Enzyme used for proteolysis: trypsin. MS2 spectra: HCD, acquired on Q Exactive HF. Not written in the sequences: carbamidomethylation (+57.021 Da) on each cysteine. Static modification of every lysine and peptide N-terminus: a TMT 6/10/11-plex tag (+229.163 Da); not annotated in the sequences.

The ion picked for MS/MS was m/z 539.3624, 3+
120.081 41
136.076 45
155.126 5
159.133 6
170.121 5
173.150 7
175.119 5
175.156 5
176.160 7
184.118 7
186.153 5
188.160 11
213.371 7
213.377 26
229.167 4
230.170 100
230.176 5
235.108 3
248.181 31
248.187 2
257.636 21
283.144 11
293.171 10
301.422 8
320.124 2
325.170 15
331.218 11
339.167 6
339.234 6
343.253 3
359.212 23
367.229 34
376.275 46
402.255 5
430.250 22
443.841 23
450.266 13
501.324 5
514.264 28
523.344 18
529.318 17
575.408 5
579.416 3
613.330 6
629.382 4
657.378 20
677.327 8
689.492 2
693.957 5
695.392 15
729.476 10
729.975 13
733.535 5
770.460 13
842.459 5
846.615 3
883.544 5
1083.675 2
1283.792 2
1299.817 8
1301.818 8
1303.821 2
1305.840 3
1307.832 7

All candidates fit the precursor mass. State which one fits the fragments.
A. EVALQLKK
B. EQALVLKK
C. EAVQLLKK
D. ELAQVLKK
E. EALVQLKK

C fits best. Matching the b and y ions to the spectrum gives 7 for A, 6 for B, 9 for C, 6 for D and 7 for E.

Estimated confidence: very high
Explained peaks: 230.170 whole tag, 376.275 y1, 359.212 b1, 430.250 b2, 657.378 b4, 529.318 b3, 770.460 b5, 331.218 a1, 883.544 b6, 501.324 a3, 402.255 a2, 733.535 y2, 629.382 a4, 846.615 y3